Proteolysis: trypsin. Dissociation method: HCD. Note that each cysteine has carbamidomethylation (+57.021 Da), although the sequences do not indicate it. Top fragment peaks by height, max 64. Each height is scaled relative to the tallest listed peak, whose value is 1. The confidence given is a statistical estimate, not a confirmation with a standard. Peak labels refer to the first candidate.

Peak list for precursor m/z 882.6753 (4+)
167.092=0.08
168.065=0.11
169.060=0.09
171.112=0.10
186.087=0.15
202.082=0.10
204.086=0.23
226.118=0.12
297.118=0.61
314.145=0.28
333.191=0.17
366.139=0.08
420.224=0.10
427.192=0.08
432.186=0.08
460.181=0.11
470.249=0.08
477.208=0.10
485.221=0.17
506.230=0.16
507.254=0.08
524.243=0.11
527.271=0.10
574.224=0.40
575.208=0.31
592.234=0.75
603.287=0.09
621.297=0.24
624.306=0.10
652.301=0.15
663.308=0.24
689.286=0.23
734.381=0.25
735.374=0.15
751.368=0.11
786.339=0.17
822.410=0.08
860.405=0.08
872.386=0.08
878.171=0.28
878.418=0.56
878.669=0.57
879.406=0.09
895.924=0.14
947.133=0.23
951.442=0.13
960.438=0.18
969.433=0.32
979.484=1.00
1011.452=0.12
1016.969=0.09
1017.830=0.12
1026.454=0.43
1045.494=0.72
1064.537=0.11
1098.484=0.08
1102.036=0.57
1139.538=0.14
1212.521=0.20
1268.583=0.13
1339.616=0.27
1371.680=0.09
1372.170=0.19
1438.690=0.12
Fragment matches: y2 +WK = 333.191, y3 +H = 470.249, y4 +G = 527.271, y7 +GCQ = 872.386, y8 +P = 969.433, y8(2+) = 485.221, y9 +G = 1026.454, y10 +L = 1139.538, y11 +E = 1268.583, y12 +A = 1339.616, y16(2+) = 860.405, y17(2+) +A = 895.924, y18(2+) +E = 960.438, y21(2+) +LGL = 1102.036, y27(2+) = 1371.680, y28(3+) +P = 947.133, y29(3+) +P = 979.484, y30(3+) +D = 1017.830, b2 +QG = 186.087, b3 +Q = 314.145, b4 +Y = 477.208, b5 +D = 592.234, b6 +P = 689.286, b7 +P = 786.339, b10 +PGA = 1011.452, b11 +S = 1098.484, b12 +N = 1212.521, b14 +IL = 1438.690, b21(2+) = 1045.494, y18-18(2+) = 951.442, b2-17 = 169.060, b3-17 = 297.118, b4-17 = 460.181, b5-18 = 574.224, b5-17 = 575.208, precursor-18(4+) = 878.171, precursor-17(4+) = 878.418, int(LG) = 171.112, int(SN) = 202.082, int(PGA) = 226.118, int(PPPGA) = 420.224, int(PGASN) = 427.192, int(PPPGAS) = 507.254, int(PPGASN) = 524.243, precursor-17(4+) M+1 = 878.669
Putative peptide: QGQYDPPPGASNILGLEASGHVAELGPGCQGHWK
Match confidence: high
Intensity explained: 81%; Bond coverage: 24 of 33; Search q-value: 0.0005; Neutral mass: 3526.672 Da